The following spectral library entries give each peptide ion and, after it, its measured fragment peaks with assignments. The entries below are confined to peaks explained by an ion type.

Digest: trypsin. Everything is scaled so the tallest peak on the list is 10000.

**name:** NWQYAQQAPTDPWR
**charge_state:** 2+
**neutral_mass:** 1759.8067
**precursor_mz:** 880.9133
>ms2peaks
- 159.090 (1709) = imm W
- 273.134 (2988) = a2
- 301.129 (2259) = b2
- 429.189 (2877) = b3
- 458.255 (10000) = y3
- 771.377 (7566) = y6
- 842.418 (5224) = y7
- 970.475 (2838) = y8
- 1098.529 (3199) = y9
- 1169.573 (5548) = y10
- 1332.632 (5728) = y11
- 1460.697 (2190) = y12
//
Reliability: 0.99

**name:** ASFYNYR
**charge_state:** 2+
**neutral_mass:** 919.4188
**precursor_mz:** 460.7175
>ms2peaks
- 120.080 (9107) = imm F
- 131.081 (2288) = a2
- 136.075 (2508) = imm Y
- 159.076 (1297) = b2
- 175.119 (2026) = y1
- 321.155 (647) = y2-NH3
- 338.183 (645) = y2
- 452.225 (3558) = y3
- 615.288 (10000) = y4
- 762.356 (6108) = y5
- 831.371 (577) = y6-H2O
- 849.386 (2426) = y6
//
Reliability: 0.99

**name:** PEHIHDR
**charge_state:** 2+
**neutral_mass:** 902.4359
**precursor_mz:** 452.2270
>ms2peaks
- 102.056 (1359) = imm E
- 110.071 (5300) = imm H
- 199.108 (2280) = a2
- 227.103 (1018) = b2
- 290.146 (825) = y2
- 364.160 (1255) = b3
- 427.205 (4457) = y3
- 540.289 (4702) = y4
- 677.349 (10000) = y5
- 788.378 (1440) = y6-H2O
- 806.391 (3937) = y6
//
Reliability: 0.99

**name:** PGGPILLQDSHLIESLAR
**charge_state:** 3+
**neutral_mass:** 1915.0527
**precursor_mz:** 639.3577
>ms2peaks
- 110.072 (2991) = imm H
- 127.086 (2093) = a2
- 155.082 (4332) = b2
- 175.119 (1386) = y1
- 212.105 (3407) = b3
- 268.167 (850) = internal GPI
- 325.187 (1096) = internal GGPI
- 394.245 (1808) = a5
- 422.240 (1761) = b5
- 446.273 (1487) = y4
- 507.329 (1185) = a6
- 535.327 (1726) = b6
- 575.317 (3143) = y5
- 688.398 (6444) = y6
- 801.483 (6026) = y7
- 891.492 (783) = b9
- 938.542 (2251) = y8
- 978.526 (713) = b10
- 1025.574 (4204) = y9
- 1087.593 (961) = a11
- 1115.590 (1487) = b11
- 1140.600 (3952) = y10
- 1250.639 (2343) = y11-H2O
- 1268.662 (4763) = y11
- 1381.743 (10000) = y12
- 1476.807 (785) = y13-H2O
- 1494.831 (8100) = y13
- 1607.906 (1631) = y14
- 1704.962 (2367) = y15
- 1761.988 (1845) = y16
- 1819.007 (4864) = y17
- 1916.064 (3737) = parent
//
Reliability: 0.99